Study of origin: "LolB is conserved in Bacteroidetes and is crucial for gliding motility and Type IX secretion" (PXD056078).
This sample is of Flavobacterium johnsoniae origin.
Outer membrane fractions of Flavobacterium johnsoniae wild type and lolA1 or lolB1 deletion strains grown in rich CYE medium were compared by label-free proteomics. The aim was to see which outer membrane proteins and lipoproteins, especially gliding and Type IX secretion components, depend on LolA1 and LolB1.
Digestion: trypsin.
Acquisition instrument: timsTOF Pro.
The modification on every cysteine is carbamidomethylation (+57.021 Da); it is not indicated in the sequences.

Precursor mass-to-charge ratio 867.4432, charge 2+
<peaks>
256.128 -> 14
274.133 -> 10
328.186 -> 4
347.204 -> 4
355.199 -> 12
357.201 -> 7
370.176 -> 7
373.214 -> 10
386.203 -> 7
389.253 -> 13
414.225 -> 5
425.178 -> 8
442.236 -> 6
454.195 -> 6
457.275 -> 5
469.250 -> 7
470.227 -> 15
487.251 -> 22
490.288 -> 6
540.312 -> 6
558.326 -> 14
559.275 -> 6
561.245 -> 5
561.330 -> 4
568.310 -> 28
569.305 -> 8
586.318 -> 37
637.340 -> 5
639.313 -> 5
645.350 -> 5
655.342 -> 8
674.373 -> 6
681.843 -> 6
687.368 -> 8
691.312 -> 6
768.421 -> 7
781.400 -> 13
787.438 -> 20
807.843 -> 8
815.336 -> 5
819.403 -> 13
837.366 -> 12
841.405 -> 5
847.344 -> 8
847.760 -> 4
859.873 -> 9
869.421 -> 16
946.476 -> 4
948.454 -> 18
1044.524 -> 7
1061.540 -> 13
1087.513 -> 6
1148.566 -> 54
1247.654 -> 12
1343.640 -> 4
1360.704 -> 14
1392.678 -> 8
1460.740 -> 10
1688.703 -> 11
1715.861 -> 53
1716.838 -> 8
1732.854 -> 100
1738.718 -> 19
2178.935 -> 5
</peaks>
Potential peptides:
  TATVNVSLEEEATQ[Deamidated]LK (confidence 0.95)
Molecular formula: C73H124N18O30; Precursor mass error: -0.7 ppm; Intensity explained: 41%; Bonds covered: 11 of 15; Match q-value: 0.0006; Observed mass: 1732.872 Da
Peak labels: 256.128 = b3-H2O, 355.199 = b4-H2O, 373.214 = b4, 386.203 = ATVN internal, 470.227 = b5-NH3, 487.251 = b5, 490.288 = y4, 558.326 = a6, 561.330 = y5, 568.310 = b6-H2O, 586.318 = b6, 655.342 = b7-H2O, 768.421 = b8-H2O, 781.400 = y14++, 819.403 = y7, 948.454 = y8, 1044.524 = b10, 1061.540 = y9, 1148.566 = y10, 1247.654 = y11, 1460.740 = y13